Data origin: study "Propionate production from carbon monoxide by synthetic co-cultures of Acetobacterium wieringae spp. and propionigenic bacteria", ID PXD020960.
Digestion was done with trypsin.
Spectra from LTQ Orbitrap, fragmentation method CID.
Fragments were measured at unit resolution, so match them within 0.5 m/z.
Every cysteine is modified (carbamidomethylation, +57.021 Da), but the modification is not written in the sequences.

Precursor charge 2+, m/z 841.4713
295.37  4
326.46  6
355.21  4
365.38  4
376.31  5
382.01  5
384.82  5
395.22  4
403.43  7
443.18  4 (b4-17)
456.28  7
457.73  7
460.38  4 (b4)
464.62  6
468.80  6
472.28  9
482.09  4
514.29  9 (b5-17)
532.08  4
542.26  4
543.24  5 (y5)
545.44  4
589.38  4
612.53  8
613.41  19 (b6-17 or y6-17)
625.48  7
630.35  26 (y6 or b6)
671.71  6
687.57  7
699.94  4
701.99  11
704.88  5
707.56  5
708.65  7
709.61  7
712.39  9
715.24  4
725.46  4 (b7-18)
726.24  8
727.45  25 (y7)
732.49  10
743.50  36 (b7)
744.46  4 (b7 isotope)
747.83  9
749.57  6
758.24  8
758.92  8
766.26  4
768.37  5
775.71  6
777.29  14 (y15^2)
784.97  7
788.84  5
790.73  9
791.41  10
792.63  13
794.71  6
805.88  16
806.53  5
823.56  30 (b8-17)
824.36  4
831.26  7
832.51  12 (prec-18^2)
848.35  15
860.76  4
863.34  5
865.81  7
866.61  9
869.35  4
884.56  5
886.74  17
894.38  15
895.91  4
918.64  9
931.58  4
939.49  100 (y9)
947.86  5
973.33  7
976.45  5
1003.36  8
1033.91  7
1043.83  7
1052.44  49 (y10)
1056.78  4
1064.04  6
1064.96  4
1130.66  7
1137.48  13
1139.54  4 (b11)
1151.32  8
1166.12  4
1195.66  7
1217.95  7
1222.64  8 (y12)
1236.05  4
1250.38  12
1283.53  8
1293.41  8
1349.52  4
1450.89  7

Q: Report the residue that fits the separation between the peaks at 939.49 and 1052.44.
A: The match is leucine or isoleucine (L/I): gap 112.95, residue mass 113.08.

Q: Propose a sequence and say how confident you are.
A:
#1 QFLAAVLPDPSTLGPR - 0.99

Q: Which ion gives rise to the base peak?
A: Ion: y9. m/z: 939.49. Corresponds to the last 9 residues (PDPSTLGPR), charge 1+.

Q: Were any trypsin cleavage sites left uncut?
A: There are none.